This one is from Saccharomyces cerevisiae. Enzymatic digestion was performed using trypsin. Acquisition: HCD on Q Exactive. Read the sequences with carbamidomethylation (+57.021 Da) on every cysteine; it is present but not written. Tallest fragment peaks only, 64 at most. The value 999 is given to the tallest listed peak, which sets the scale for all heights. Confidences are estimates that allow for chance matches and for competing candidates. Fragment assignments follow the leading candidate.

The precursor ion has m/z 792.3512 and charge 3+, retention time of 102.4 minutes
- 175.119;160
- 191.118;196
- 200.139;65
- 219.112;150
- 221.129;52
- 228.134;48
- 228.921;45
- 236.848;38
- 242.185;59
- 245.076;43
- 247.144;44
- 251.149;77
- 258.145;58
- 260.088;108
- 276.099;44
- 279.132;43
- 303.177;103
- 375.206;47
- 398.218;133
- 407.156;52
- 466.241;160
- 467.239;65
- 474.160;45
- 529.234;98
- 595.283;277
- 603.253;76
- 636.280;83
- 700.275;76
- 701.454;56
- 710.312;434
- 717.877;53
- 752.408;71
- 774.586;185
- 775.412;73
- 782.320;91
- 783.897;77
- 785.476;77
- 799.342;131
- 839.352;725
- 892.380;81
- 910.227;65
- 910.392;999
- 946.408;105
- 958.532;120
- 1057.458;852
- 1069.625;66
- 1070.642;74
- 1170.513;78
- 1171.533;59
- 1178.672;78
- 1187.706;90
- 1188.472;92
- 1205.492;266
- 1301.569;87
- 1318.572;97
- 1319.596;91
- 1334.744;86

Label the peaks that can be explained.
y1 175.119 | y2 303.177 | y3 466.241 | y4 595.283 | y5 710.312 | y6 839.352 | y7 910.392 | y8 1057.458 | y8²⁺ 529.234 | b2 247.144 | b3 375.206 | b5 636.280 | b6 799.342 | b7 946.408 | b10 1205.492 | b11 1318.572 | y7-H2O 892.380 | b6-NH3 782.320 | b10-NH3 1188.472 | internal FA-CO 191.118 | internal FA 219.112 | internal ED 245.076 | internal SDG 260.088 | internal QM[Oxidation] 276.099 | internal FSDG 407.156

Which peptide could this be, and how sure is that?
VFQM[Oxidation]NYFSDGLFAEDEYQR (secure)

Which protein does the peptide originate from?
RNA polymerase-associated protein RTF1 (RTF1, P53064), residues 322 to 340.

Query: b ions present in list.
b2, b3, b5, b6, b7, b10 and b11.

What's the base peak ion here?
At m/z 910.392 the ion is y7, which denotes the last 7 residues (AEDEYQR), charge 1+.

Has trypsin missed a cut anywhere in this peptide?
None present.